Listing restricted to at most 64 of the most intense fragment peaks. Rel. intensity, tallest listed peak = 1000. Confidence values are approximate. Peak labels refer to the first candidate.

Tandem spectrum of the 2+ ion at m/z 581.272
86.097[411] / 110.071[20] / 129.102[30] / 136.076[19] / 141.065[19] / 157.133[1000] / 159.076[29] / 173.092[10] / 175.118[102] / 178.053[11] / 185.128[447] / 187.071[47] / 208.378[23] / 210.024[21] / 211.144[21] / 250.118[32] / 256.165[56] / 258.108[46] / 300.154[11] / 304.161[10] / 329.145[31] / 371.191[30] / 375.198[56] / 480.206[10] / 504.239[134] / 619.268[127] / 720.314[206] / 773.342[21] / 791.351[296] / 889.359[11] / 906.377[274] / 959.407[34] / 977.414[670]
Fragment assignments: 175.118 is y1 +R, 304.161 is y2 +E, 375.198 is y3 +A, 504.239 is y4 +E, 619.268 is y5 +D, 720.314 is y6 +T, 791.351 is y7 +A, 906.377 is y8 +D, 977.414 is y9 +A, 185.128 is b2 +AI, 256.165 is b3 +A, 371.191 is b4 +D, 773.342 is y7-18, 889.359 is y8-17, 959.407 is y9-18, 480.206 is y9-18^2+, 157.133 is a2, 159.076 is int(AD-28), 173.092 is int(AT), 187.071 is int(AD), 258.108 is int(ADA), 300.154 is int(IAD), 86.097 is imm. L/I
Best hit: AIADATDEAER [very strong, 99%]
Theoretical neutral mass: 1160.5309 Da; Bonds covered: 9 of 10; Measured neutral mass: 1160.529 Da

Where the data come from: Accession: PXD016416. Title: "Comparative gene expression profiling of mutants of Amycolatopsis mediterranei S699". Taxon: Amycolatopsis mediterranei S699. Sample details: material: cells. Protease used: trypsin. Instrument for these spectra: Q Exactive.